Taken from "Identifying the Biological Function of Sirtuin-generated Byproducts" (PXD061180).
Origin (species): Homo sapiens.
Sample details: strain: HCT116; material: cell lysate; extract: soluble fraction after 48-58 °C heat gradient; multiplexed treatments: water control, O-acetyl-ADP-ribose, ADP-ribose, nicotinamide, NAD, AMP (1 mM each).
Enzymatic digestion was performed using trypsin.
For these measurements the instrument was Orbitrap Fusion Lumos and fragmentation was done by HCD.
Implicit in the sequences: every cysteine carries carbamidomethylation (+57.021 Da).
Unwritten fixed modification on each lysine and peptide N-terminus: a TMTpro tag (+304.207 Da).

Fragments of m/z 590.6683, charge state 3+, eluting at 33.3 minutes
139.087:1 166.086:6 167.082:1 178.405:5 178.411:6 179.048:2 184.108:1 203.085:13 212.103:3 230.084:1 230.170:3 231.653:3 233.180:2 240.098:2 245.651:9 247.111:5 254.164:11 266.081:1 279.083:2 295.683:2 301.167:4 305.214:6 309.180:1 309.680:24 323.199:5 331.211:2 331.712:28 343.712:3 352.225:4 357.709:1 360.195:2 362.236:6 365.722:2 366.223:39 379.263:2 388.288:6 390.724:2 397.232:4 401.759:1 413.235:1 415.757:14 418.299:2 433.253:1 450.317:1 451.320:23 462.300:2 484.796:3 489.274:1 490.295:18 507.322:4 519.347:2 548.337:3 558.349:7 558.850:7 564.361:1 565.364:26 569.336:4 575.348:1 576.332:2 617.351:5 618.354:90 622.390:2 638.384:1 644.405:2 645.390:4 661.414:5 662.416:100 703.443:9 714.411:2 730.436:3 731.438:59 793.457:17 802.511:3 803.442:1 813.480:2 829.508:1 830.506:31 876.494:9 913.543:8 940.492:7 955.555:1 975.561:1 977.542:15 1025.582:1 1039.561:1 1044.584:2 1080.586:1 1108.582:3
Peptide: GQQLVM(ox)MPNK (99%)
Formula: C64[13C]14H134N16[15N]4O21S2
Theoretical neutral mass: 1768.9825 Da
Error: +0.3 ppm
Share of listed intensity explained: 69%
Backbone bonds with an ion: 9 of 9
Precursor neutral mass: 1768.983 Da
Residues whose order the peaks leave open: none
Annotated peaks: {"451.320": "y1", "565.364": "y2", "662.416": "y3", "331.712": "y3^2+", "793.457": "y4", "397.232": "y4^2+", "940.492": "y5", "1039.561": "y6", "362.236": "b1", "490.295": "b2", "618.354": "b3", "731.438": "b4", "830.506": "b5", "977.542": "b6", "1108.582": "b7", "548.337": "y2-17", "644.405": "y3-18", "645.390": "y3-17", "323.199": "y3-17^2+", "876.494": "y5-64", "975.561": "y6-64", "714.411": "b4-17", "813.480": "b5-17", "913.543": "b6-64", "1044.584": "b7-64", "462.300": "a2", "703.443": "a4", "802.511": "a5", "1080.586": "a7", "569.336": "precursor-64^3+", "184.108": "int(PN-28)", "212.103": "int(PN)", "247.111": "int(VM(ox))", "279.083": "int(M(ox)M)", "360.195": "int(LVM(ox))", "305.214": "whole tag"}